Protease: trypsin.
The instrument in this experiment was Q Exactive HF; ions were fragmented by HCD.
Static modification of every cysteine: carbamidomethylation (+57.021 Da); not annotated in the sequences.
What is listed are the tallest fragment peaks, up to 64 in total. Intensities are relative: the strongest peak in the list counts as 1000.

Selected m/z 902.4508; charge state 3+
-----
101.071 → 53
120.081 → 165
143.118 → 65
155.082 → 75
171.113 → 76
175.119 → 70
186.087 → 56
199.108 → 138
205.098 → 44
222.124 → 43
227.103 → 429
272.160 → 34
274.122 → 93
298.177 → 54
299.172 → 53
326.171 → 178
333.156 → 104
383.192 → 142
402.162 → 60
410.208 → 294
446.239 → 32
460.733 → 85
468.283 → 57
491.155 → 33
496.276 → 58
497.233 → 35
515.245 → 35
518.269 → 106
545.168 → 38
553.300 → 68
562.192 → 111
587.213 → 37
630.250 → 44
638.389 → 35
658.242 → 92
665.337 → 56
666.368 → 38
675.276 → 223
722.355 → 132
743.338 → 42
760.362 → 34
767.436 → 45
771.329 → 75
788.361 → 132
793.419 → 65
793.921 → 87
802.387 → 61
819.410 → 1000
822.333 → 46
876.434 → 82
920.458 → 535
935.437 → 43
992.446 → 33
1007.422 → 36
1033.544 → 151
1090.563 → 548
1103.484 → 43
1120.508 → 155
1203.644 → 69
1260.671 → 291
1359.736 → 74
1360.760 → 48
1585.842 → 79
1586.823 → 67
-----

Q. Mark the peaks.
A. y1+ +R 175.119, y5+ 518.269, y6+ +F 665.337, y7+ +G 722.355, y8+ +P 819.410, y8++ 410.208, y9+ +T 920.458, y9++ 460.733, y10+ +I 1033.544, y11+ +G 1090.563, y12+ +L 1203.644, y13+ +G 1260.671, y14+ +V 1359.736, y16+ +PE 1585.842, y16++ 793.419, b2+ +IC 274.122, b6+ 675.276, b7+ +I 788.361, b8+ +F 935.437, b9+ +G 992.446, b10+ +Q 1120.508, y4-H2O++ 222.124, y8-NH3+ 802.387, b5-NH3+ 587.213, b7-NH3+ 771.329, b10-NH3+ 1103.484, a3+ 333.156, a7+ 760.362, internal-GL-CO 143.118, internal-PG 155.082, internal-GL 171.113, internal-NA 186.087, internal-TP 199.108, internal-FG 205.098, internal-PE 227.103, internal-GIT 272.160, internal-NAI 299.172, internal-PEV 326.171, internal-PEVG 383.192, internal-SENA 402.162, internal-NAIF 446.239, internal-CSEN 491.155, internal-PEVGL 496.276, internal-PEVGLG 553.300, imm. Q 101.071, imm. F 120.081, y16++ isotope 793.921

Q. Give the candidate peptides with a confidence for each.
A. ICSENAIFGQPEVGLGITPGFGGTQR
How sure: confident
Other candidates: -

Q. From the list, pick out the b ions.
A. b2, b6, b7, b8, b9 and b10.